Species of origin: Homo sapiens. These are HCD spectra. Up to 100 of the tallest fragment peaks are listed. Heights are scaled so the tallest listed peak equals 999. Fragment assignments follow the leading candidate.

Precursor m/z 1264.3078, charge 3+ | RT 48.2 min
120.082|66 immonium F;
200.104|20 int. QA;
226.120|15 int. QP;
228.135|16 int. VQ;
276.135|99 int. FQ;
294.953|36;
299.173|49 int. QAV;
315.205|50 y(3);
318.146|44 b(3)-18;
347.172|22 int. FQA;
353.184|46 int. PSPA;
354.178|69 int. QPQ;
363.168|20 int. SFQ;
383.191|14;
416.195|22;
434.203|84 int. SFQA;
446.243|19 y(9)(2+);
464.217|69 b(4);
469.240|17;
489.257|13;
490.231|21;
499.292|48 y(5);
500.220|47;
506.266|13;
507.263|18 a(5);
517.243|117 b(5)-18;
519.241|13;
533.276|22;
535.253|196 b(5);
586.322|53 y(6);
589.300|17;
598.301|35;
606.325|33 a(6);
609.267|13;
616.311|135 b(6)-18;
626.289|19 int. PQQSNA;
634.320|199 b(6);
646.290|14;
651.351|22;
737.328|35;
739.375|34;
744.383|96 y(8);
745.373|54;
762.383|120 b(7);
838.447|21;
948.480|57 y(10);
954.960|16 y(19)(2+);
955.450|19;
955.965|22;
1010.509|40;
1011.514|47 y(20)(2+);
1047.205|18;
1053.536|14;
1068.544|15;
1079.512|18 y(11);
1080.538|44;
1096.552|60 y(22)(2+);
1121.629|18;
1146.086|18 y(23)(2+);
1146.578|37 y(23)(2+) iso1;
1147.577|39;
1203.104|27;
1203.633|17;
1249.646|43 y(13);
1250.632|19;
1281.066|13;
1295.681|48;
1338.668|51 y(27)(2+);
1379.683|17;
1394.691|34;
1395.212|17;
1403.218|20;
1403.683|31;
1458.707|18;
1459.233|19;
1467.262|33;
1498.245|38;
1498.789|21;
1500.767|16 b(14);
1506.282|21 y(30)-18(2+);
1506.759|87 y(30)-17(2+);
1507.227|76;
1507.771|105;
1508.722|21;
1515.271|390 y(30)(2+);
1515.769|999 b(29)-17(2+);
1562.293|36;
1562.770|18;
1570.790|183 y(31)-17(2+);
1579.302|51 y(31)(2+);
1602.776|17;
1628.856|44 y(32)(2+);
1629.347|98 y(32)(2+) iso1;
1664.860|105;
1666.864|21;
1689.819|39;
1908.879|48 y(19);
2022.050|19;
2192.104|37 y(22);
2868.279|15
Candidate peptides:
1. TSFQAVQPQQSNALVGLLGYSSHQGLMGFGTSPSPAK - 90%
Modified residues: none; Molecular formula: C167H260N46O53S; Calculated monoisotopic mass: 3789.8785 Da; From protein: Serine/threonine-protein kinase mTOR (MTOR, P42345); Order taken from the database: T1-Q4, P8-Q10, S11-L14, G16-L17, G19-Q24, G25-L26, G30-T31, P33-S34, P35-K37